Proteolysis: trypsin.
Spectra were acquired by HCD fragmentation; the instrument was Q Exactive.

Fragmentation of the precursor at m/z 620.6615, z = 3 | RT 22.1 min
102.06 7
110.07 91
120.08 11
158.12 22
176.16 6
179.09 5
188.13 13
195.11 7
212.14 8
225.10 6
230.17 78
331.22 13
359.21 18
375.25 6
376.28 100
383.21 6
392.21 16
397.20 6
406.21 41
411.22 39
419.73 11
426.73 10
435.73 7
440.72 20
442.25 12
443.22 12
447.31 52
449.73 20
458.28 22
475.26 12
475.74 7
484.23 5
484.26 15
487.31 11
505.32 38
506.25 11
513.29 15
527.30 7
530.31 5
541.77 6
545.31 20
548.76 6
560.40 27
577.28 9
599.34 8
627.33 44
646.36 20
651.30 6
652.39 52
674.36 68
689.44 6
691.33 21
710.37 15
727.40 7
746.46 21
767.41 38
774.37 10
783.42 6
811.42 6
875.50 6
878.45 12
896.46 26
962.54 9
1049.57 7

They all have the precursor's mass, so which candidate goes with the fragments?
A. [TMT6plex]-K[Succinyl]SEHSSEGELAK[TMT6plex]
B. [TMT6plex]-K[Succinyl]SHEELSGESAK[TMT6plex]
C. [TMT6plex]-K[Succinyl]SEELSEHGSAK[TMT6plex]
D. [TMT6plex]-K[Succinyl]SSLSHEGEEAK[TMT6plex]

Answer: A, [TMT6plex]-K[Succinyl]SEHSSEGELAK[TMT6plex]. Looking at matched b and y ions, we get 14 for A, 7 for B, 5 for C and 4 for D.

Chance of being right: 0.90
Fragment matches:
376.28,y1
447.31,y2
560.40,y3
689.44,y4
746.46,y5
875.50,y6
962.54,y7
1049.57,y8
458.28,b1
545.31,b2
674.36,b3
811.42,b4
406.21,b4^2
449.73,b5^2
527.30,b2-H2O
397.20,b4-H2O^2
440.72,b5-H2O^2
484.23,b6-H2O^2
548.76,b7-H2O^2
646.36,a3
783.42,a4
225.10,internal HS
102.06,imm E
110.07,imm H
230.17,intact tag